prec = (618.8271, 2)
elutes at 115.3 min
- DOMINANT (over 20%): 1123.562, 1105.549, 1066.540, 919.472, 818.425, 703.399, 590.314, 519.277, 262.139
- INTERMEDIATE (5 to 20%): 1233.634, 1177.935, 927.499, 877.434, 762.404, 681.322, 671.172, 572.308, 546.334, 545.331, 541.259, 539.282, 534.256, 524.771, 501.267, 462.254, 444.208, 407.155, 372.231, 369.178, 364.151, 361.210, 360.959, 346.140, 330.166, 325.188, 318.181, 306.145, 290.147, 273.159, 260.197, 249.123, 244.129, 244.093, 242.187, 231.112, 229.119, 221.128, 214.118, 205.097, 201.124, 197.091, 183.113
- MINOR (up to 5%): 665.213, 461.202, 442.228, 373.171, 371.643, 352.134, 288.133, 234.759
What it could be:
#1 IGFTDIAGTVDK | almost certain
Mods: none
Calculated mass: 1235.6398 Da
Error: -0.1 ppm
Bond coverage: 10 of 11
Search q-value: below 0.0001
From protein: 1-deoxy-D-xylulose 5-phosphate reductoisomerase (dxr, Q8KG43)
Position in protein: 339-350
Observed mass: 1235.640 Da
Residues whose order the peaks leave open: D11-K12
Peak annotations: y11+ (1123.562), y6+ (590.314), y9+ (919.472), y8+ (818.425), y5+ (519.277), y7+ (703.399), y10+ (1066.540), y2+ (262.139), y11-H2O+ (1105.549), y3+ (361.210), internal FT (249.123), internal FT-CO (221.128), y4+ (462.254), internal GF (205.097), b5+ (534.256), b3+ (318.181), y2-H2O+ (244.129), internal TDI (330.166), y5-H2O+ (501.267), internal GFT (306.145), internal TV (201.124), internal FTD (364.151), internal DI (229.119), internal FTD-H2O (346.140), y6-H2O+ (572.308), internal TV-H2O (183.113), y10-H2O++ (524.771), internal FT-H2O (231.112), internal GFT-H2O (288.133), internal GTVD (373.171)

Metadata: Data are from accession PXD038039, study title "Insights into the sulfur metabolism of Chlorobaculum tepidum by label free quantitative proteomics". The analysed material came from Chlorobaculum tepidum TLS. The sample: material: whole cell lysate; time: 20 hours post incubation. Cleaved with trypsin. Fragmentation used: HCD.